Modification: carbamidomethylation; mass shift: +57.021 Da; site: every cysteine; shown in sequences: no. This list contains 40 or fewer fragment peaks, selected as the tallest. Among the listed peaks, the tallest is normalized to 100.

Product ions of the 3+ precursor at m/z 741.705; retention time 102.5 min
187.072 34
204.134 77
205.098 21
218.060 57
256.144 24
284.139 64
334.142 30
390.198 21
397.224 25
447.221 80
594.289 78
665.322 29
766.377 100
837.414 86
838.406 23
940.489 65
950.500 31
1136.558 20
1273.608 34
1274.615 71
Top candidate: GCLGRPWLFGELATAFGGEGK, 99%
Elemental formula: C101H151N27O28S
Intensity explained: 90%
Cleavages seen: 11 of 20
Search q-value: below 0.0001
Stretches of unproven order: G1-C2, L3-L8, G10-E11, G18-E19, G20-K21
Peak labels: y2 = 204.134, y4 = 390.198, y5 = 447.221, y6 = 594.289, y7 = 665.322, y8 = 766.377, y9 = 837.414, y10 = 950.500, y12 = 1136.558, b2 = 218.060, b8 = 940.489, b11 = 1273.608, int. GE = 187.072, int. FG = 205.098, int. PW-28 = 256.144, int. PW = 284.139, int. FGE = 334.142, int. PWL = 397.224

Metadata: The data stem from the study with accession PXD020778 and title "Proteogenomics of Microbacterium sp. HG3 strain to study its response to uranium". Source organism: Microbacterium sp. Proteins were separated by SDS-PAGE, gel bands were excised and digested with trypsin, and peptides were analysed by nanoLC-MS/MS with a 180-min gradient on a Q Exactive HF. For digestion, trypsin was used. Spectrometer: Q Exactive HF.